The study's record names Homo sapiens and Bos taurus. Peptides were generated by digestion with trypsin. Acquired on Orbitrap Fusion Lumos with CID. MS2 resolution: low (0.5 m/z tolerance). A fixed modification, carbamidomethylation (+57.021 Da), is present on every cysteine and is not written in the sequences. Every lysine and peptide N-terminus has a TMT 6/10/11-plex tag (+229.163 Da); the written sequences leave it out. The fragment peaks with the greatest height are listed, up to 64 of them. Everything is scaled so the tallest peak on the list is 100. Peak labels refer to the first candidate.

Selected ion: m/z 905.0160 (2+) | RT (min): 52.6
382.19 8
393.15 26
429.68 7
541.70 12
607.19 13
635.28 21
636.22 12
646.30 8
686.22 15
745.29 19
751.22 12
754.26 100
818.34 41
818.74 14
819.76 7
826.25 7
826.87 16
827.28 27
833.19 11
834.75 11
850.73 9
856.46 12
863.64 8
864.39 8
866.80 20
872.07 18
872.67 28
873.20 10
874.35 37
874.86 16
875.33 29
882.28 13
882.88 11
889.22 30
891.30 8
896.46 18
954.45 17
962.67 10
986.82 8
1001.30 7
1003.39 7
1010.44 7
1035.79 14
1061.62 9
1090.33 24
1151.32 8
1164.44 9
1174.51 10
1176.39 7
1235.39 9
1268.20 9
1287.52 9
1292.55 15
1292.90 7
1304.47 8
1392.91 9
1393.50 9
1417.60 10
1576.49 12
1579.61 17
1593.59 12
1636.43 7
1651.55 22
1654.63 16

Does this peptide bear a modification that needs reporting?
None to report.

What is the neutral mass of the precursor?
In daltons, 1808.017, from (m/z − 1.00728) × 2.

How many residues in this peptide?
Residues: 11.

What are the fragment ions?
  646.30 y5+
  1003.39 y6+
  1174.51 y8+
  393.15 b1+
  635.28 b3+
  1292.55 b7+
  754.26 b9++
  818.34 b10++
  607.19 a3+
  636.22 b3+ isotope

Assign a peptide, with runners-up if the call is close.
YLENGKETLQR (prob. 0.99)

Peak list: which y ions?
y5, y6 and y8.

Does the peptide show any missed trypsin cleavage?
The chain stayed uncut after K6, which makes 1.